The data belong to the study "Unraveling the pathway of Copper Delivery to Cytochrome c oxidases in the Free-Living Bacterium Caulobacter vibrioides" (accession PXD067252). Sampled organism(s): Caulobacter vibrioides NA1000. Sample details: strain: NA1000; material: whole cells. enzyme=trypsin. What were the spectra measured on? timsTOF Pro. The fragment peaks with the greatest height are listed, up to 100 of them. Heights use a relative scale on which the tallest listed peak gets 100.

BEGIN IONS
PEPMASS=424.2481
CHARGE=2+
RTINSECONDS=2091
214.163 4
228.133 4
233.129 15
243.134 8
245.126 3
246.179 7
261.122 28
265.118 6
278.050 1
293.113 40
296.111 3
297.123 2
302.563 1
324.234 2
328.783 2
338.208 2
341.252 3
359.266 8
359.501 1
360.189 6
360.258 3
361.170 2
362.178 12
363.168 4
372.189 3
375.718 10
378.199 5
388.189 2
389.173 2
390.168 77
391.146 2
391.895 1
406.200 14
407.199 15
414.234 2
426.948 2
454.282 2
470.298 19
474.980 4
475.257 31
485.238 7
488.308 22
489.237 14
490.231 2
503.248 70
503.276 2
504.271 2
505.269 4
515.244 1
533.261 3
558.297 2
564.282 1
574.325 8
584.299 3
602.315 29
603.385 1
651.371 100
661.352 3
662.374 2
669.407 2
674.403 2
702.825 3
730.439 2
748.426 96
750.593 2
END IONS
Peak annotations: 246.179 -> y2; 359.266 -> y3; 488.308 -> y4; 651.371 -> y5; 748.426 -> y6; 360.189 -> b3; 489.237 -> b4; 602.315 -> b5; 341.252 -> y3-18; 470.298 -> y4-18; 584.299 -> b5-18; 574.325 -> a5; 233.129 -> internal-PY-28; 243.134 -> internal-EI; 261.122 -> internal-PY; 265.118 -> internal-YE-28; 293.113 -> internal-YE; 388.189 -> internal-YEI-18; 390.168 -> internal-PYE; 406.200 -> internal-YEI; 503.248 -> internal-PYEI; 505.269 -> internal-YEIV
Best match: VPYEIVK, 98%
PTMs: none; Molecular formula: C41H66N8O11; Share of listed intensity explained: 78%; Cleavages seen: 5 of 6; Source protein: Chaperone protein DnaK (dnaK, P20442); Protein's organism: Caulobacter vibrioides; Cleavage: one end was not made by the enzyme; Order not shown by the fragments: V6-K7